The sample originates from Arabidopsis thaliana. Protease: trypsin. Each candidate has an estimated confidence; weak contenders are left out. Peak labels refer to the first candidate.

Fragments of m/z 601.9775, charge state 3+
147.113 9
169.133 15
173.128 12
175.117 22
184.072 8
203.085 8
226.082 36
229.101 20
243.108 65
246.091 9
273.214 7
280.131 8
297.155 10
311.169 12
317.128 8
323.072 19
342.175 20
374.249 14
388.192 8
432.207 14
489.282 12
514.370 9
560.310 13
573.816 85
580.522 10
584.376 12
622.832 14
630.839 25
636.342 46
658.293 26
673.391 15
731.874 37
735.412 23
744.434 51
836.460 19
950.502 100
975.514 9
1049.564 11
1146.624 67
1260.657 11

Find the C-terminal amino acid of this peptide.
That is arginine (R).

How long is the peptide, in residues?
16 residues.

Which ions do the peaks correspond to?
175.117 → y1
374.249 → y3
489.282 → y4
636.342 → y5
735.412 → y6
836.460 → y7
950.502 → y8
1049.564 → y9
1146.624 → y10
573.816 → y10 2+
1260.657 → y11
630.839 → y11 2+
731.874 → y13 2+
243.108 → b2
342.175 → b3
658.293 → b6
226.082 → b2-NH3
203.085 → AM internal
246.091 → MN internal
311.169 → NPV internal
317.128 → AMN internal

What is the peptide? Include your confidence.
NQVAMNPVNTVFDAKR
Reliability: very strong

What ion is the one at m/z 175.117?
The ion y1 accounts for m/z 175.117: the last residue (R), charge 1+.

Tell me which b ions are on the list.
b2, b3 and b6.

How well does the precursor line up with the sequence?
Calculated m/z: 601.9772; error: +0.5 ppm.